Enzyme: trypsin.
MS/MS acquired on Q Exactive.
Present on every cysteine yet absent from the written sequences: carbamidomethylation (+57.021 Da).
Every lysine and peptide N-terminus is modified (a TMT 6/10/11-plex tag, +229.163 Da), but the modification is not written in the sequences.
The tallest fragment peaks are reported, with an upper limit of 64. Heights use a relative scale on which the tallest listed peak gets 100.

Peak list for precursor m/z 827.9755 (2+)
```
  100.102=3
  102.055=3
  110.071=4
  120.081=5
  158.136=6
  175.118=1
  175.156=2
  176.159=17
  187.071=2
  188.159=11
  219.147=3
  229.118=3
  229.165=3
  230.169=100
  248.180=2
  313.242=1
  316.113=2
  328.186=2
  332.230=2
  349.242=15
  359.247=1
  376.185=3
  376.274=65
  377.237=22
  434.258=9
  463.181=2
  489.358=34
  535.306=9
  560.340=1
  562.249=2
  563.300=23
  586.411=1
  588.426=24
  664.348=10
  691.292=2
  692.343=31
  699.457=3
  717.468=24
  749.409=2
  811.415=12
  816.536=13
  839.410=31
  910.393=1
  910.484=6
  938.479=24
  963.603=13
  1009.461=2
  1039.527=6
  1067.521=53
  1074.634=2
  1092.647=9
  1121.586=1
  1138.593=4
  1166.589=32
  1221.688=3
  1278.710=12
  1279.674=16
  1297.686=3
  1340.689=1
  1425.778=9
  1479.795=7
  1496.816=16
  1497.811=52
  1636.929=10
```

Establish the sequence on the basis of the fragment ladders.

The precursor ion at m/z 827.9755 carries charge 2+, so its neutral mass is 1653.936 Da.

The y series is read from the C-terminus and starts from water plus a proton (19.018):
y1 376.274: +357.256 = K(+229.16)
y2 489.358: +113.084 = L/I
y3 588.426: +99.068 = V
y4 717.468: +129.042 = E
y5 816.536: +99.068 = V
y6 963.603: +147.067 = F
y7 1092.647: +129.044 = E
y8 1221.688: +129.041 = E
y9 1278.710: +57.022 = G
Mass difference, last y ion to MH+: 376.23 = F with the terminal +229.16

b ions: N-terminus first, starting mass one proton (1.007):
b1 377.237: +376.230 = F with the terminal +229.16
b2 434.258: +57.021 = G
b3 563.300: +129.042 = E
b4 692.343: +129.043 = E
b5 839.410: +147.067 = F
b6 938.479: +99.069 = V
b7 1067.521: +129.042 = E
b8 1166.589: +99.068 = V
b9 1279.674: +113.085 = L/I
From the final b ion to the whole peptide (MH+ minus water): 357.26 = K(+229.16)

Match: FGEEFVEVIK, calculated mass 1653.938 Da. The steps do not tell L from I, so the letters chosen there are not shown by the ladders.

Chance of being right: 99%
Assigned peaks: imm E = 102.055, imm F = 120.081, int(GE) = 187.071, int(VE) = 229.118, whole tag = 230.169, int(GEE) = 316.113, int(VEV) = 328.186, a1 = 349.242, y1-17 = 359.247, int(EFV) = 376.185, y1 = 376.274, b1 = 377.237, b2 = 434.258, int(GEEF) = 463.181, y2 = 489.358, a3 = 535.306, b3 = 563.300, y3 = 588.426, a4 = 664.348, b4 = 692.343, y4-18 = 699.457, y4 = 717.468, a5 = 811.415, y5 = 816.536, b5 = 839.410, a6 = 910.484, b6 = 938.479, y6 = 963.603, a7 = 1039.527, b7 = 1067.521, y7-18 = 1074.634, y7 = 1092.647, a8 = 1138.593, b8 = 1166.589, y8 = 1221.688, y9 = 1278.710, b9 = 1279.674